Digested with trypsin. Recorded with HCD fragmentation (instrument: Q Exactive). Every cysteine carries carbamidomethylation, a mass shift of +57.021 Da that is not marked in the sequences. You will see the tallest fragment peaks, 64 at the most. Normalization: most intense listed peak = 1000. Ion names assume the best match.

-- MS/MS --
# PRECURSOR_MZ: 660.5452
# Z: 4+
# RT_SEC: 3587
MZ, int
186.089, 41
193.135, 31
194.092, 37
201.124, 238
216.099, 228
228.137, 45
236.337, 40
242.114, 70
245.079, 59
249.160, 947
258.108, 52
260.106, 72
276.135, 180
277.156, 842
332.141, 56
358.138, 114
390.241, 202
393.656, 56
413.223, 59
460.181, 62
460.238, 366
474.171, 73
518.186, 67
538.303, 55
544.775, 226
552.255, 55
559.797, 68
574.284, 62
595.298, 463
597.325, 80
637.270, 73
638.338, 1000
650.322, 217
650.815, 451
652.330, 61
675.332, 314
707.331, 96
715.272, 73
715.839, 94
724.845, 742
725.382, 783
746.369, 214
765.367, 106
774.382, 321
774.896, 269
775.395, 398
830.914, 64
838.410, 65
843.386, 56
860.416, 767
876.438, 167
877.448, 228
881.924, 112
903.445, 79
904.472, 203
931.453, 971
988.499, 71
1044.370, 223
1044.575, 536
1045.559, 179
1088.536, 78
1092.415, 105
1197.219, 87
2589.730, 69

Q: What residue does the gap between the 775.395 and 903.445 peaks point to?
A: With a residue mass of 128.059, glutamine (Q) matches the gap of 128.050.

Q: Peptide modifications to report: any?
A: The answer is no.

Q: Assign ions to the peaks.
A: 413.22 [y3+ +THR] | 638.34 [y5+ +PQ] | 775.40 [y6+ +H] | 903.45 [y7+ +Q] | 1088.54 [y9+ +GQ] | 544.78 [y9++] | 595.30 [y10++ +T] | 724.85 [y12++ +MQ] | 774.38 [y13++ +V] | 838.41 [y14++ +Q] | 881.92 [y15++ +S] | 518.19 [b4+] | 1092.42 [b9+] | 650.32 [y11-H2O++] | 650.82 [y11-NH3++] | 715.84 [y12-H2O++] | 765.37 [y13-H2O++]

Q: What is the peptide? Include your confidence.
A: WSDEQCASQVMQTGQQHPQTHR
Confidence in the match: 99%